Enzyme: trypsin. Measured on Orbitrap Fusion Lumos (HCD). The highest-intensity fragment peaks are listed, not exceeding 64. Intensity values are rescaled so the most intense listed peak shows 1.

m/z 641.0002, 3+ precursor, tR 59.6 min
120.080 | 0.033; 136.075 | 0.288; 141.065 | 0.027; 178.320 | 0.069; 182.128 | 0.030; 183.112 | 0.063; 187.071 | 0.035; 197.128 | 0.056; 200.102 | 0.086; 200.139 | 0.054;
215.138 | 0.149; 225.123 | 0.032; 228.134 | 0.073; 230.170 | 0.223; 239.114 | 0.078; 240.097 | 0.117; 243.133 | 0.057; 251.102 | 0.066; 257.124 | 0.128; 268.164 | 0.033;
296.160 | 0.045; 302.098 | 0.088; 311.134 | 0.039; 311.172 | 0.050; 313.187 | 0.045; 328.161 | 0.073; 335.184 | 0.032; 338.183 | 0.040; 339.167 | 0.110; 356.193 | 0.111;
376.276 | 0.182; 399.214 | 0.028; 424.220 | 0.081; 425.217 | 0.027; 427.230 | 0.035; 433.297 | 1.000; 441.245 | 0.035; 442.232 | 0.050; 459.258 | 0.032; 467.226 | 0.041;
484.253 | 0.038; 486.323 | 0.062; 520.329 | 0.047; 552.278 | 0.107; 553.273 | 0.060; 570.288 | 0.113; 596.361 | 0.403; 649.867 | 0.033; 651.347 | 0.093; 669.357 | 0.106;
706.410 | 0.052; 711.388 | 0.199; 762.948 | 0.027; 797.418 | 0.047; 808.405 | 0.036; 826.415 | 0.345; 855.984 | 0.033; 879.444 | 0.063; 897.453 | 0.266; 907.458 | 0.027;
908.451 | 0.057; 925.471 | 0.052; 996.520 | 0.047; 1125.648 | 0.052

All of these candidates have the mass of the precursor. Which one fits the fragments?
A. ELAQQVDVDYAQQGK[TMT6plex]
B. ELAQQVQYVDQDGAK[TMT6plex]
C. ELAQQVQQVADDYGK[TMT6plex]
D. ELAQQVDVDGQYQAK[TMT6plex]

C; ELAQQVQQVADDYGK[TMT6plex].

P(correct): 99%
Annotation: immonium Y (136.08); int AD (187.07); int AQ (200.10); int QV-CO (200.14); a2 (215.14); b2-H2O (225.12); int QV (228.13); tag ion (230.17); b2 (243.13); int QQ (257.12); b3-H2O (296.16); int ADD (302.10); int LAQ (313.19); int AQQ (328.16); int QQV (356.19); y1 (376.28); b4-H2O (424.22); int AQQV (427.23); y2 (433.30); int LAQQ (441.25); b4 (442.23); int QQVQ (484.25); b5-H2O (552.28); b5 (570.29); y3 (596.36); b6-H2O (651.35); b6 (669.36); y4 (711.39); b7 (797.42); y5-H2O (808.41); y5 (826.42); y6-H2O (879.44); y6 (897.45); b8-H2O (907.46); b8-NH3 (908.45); b8 (925.47); y7 (996.52)